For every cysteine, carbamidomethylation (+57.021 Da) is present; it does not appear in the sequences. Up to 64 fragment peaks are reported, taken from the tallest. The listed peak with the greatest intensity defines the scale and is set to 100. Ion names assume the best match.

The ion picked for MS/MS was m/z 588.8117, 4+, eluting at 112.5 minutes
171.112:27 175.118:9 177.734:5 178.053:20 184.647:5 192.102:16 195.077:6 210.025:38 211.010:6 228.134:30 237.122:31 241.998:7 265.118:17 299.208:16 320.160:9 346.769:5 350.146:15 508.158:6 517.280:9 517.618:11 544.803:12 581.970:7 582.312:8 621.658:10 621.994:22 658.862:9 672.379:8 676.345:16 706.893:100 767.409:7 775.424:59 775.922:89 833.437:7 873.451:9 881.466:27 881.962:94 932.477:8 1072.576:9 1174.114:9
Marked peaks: b2 171.112; y1 175.118; b3 228.134; internal-GVY 320.160; internal-PDH 350.146; y12^3+ 517.280; y12^3+ M+1 517.618; y8^2+ 544.803; y15^3+ 621.658; y5 672.379; y11^2+ 706.893; y12^2+ 775.424; y12^2+ M+1 775.922; y14^2+ 881.466
Peptide call: GLGVYTPDHPQVPYRPLTWR [high, 90%]
Formula: C110H162N30O28
Precursor error: +0.1 ppm
Bond coverage: 9 of 19
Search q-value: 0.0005
Precursor neutral mass: 2351.218 Da
Order not shown by the fragments: G1-L2, V4-Y5, P7-D8, P10-V12, P13-R15, P16-W19

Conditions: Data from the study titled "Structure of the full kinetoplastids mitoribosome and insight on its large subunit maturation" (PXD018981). Species in the dataset: Leishmania tarentolae and Trypanosoma cruzi cruzi. Protein cleavage by trypsin. What were the spectra measured on? Q Exactive.